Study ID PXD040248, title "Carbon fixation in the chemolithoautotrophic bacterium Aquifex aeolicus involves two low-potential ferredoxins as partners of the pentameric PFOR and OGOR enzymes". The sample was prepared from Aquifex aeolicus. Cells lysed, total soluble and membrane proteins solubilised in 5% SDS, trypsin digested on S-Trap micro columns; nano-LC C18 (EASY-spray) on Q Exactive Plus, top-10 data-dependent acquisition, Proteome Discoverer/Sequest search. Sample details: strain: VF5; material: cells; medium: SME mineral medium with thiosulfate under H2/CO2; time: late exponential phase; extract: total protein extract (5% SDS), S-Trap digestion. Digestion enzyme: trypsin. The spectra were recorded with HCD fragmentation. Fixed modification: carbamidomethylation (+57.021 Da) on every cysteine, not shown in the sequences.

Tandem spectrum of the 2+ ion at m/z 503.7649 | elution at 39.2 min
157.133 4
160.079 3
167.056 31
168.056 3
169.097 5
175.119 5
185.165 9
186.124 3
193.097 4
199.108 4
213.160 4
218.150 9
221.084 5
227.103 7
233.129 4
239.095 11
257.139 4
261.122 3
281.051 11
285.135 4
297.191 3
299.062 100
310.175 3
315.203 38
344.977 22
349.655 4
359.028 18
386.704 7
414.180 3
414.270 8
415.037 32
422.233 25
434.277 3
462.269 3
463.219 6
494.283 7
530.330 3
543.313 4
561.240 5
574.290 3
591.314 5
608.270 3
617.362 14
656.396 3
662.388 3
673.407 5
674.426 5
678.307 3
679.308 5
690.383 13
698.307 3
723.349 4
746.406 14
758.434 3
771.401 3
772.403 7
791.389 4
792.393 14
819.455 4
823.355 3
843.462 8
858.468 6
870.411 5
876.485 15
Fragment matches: 422.23 -> y9^2+, 746.41 -> y8, 617.36 -> y7, 218.15 -> y2, 843.46 -> y9, 233.13 -> a2, 261.12 -> b2, 530.33 -> y6
Likeliest peptide: YPESVAAAAK, highly likely
Modified residues: none
Chemical formula: C45H71N11O15
Calculated monoisotopic mass: 1005.5131 Da
Matched intensity: 14%
Source protein: Heterodisulfide reductase (hdrD, O67093)
Protein's organism: Aquifex aeolicus
Precursor neutral mass: 1005.515 Da